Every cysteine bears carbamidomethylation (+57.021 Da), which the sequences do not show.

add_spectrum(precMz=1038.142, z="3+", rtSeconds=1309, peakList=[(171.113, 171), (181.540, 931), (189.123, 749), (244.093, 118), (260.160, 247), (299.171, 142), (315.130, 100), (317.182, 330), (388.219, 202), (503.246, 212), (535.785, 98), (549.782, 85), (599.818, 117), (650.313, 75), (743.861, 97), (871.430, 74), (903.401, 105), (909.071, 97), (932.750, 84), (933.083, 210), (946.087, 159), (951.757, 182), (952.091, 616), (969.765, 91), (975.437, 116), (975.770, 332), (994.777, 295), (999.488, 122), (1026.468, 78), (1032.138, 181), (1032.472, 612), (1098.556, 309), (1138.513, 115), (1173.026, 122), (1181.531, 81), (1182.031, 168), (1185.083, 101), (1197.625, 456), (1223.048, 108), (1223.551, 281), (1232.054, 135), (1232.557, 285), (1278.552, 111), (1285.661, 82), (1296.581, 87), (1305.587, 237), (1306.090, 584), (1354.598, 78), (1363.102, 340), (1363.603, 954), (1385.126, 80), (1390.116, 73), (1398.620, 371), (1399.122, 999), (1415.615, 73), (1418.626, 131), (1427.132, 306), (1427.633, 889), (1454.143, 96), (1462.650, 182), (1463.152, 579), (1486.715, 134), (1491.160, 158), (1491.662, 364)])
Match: GILGYTEHQVVSSDFNSDTHSSTFDAGAGI - 0.99
Calculated mass: 3111.4058 Da
Cleavages seen: 16 of 29
Protein's organism: Homo sapiens
Precursor neutral mass: 3111.404 Da
Fragment matches: y2+ +GI (189.123), y3+ +A (260.160), y4+ +G (317.182), y5+ +A (388.219), y6+ +D (503.246), y7+ +F (650.313), y13+ (1278.552), b2+ +GI (171.113), b8+ (871.430), b9+ +Q (999.488), b10+ +V (1098.556), b10++ (549.782), b11+ +V (1197.625), b14+ +SSD (1486.715), b14++ (743.861), b18++ (975.437), b22++ (1181.531), b23++ +T (1232.054), b24++ +F (1305.587), b25++ +D (1363.102), b26++ +A (1398.620), b27++ +G (1427.132), b28++ +A (1462.650), b29++ +G (1491.160), y4-H2O+ (299.171), y28-NH3++ (1463.152), b22-NH3++ (1173.026), b23-H2O++ (1223.048), b23-NH3++ (1223.551), b24-H2O++ (1296.581), b25-NH3++ (1354.598), b26-NH3++ (1390.116), b27-NH3++ (1418.626), b28-NH3++ (1454.143), parent-H2O+++ (1032.138), parent-NH3+++ (1032.472), int(DAG) (244.093), int(DAGA) (315.130), b22++ 13C (1182.031), b23++ 13C (1232.557), b24++ 13C (1306.090), b25++ 13C (1363.603), b26++ 13C (1399.122), b27++ 13C (1427.633), b29++ 13C (1491.662)

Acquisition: organism=Homo sapiens. Sample conditions: treatment: in situ SDA crosslinking with UV; fraction: SEC fraction 5. enzyme=trypsin. Which instrument? Orbitrap Eclipse.